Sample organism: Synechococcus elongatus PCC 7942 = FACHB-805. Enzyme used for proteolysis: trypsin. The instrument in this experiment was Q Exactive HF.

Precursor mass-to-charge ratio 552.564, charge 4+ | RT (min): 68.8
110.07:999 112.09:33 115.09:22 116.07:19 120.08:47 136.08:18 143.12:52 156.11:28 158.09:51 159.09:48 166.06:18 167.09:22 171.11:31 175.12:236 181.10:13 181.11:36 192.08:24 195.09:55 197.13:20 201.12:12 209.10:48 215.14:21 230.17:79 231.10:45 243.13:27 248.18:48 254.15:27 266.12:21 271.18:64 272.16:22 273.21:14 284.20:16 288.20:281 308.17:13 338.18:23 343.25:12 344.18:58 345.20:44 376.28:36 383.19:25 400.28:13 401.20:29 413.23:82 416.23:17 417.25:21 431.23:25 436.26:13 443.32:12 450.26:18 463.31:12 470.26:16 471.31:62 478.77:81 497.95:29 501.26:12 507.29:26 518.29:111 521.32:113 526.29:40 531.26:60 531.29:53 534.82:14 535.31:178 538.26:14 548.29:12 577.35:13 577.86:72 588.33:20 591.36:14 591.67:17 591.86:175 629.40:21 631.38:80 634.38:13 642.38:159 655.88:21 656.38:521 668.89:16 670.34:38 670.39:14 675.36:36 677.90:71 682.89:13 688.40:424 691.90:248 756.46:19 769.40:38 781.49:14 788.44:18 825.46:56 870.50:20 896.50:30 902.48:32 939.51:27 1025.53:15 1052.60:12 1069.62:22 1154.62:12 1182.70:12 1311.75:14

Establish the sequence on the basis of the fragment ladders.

Precursor record: m/z 552.564 | charge 4+ | neutral mass 2206.227 Da.

y ladder as read from the C-terminus, with water plus a proton (19.018) as the base:
y1 175.12: +156.10 = R
y2 288.20: +113.08 = L/I
y3 417.25: +129.05 = E
y4 518.29: +101.04 = T
y5 631.38: +113.09 = L/I
y6 688.40: +57.02 = G
y7 825.46: +137.06 = H
y8 896.50: +71.04 = A
y9 1025.53: +129.03 = E
Step from the final y ion to the whole peptide (MH+): 1181.70 = a gap, left open

Starting from a proton (1.007), the b series reads from the N-terminus:
b1 345.20: +344.19 = D with the terminal +229.16
b2 416.23: +71.03 = A
b3 531.26: +115.03 = D
b? 1069.62: +538.36 = a gap, left open
b? 1182.70: +113.08 = L/I
b? 1311.75: +129.05 = E

From these steps alone: [TMT6plex]-DAD(538.36 Da)LEAHGLTELR. L = Leu or Ile.

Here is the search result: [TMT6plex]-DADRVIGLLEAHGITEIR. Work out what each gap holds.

RVIGL accounts for the 538.36 gap (calc. 538.359).
The peptide's calculated mass is 2206.227 Da.

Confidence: 99%
Explained peaks:
110.07 → H immonium
112.09 → R-NH3 immonium
143.12 → int(IG-CO)
158.09 → y1-NH3
167.09 → int(HG-CO)
171.11 → int(IG)
175.12 → y1
181.11 → int(AH-CO)
195.09 → int(HG)
197.13 → int(IT-H2O)
209.10 → int(AH)
215.14 → int(IT)
230.17 → tag ion
231.10 → int(TE)
243.13 → int(LE)
254.15 → int(GIT-H2O)
266.12 → int(AHG)
271.18 → y2-NH3
272.16 → int(GIT)
284.20 → int(IGL)
288.20 → y2
308.17 → int(HGI)
344.18 → b4^2+
345.20 → b1
401.20 → int(GITE)
413.23 → y7^2+
416.23 → b2
417.25 → y3
450.26 → b6^2+
470.26 → b7-NH3^2+
478.77 → b7^2+
501.26 → y4-NH3
507.29 → b12^3+
518.29 → y4
526.29 → b13^3+
531.26 → b3
535.31 → b8^2+
591.86 → b9^2+
631.38 → y5
656.38 → b10^2+
670.34 → b4-NH3
670.39 → y6-H2O
682.89 → b11-H2O^2+
688.40 → y6
691.90 → b11^2+
769.40 → b5-NH3
825.46 → y7
896.50 → y8
939.51 → b7-NH3
1025.53 → y9
1052.60 → b8-NH3
1069.62 → b8
1182.70 → b9
1311.75 → b10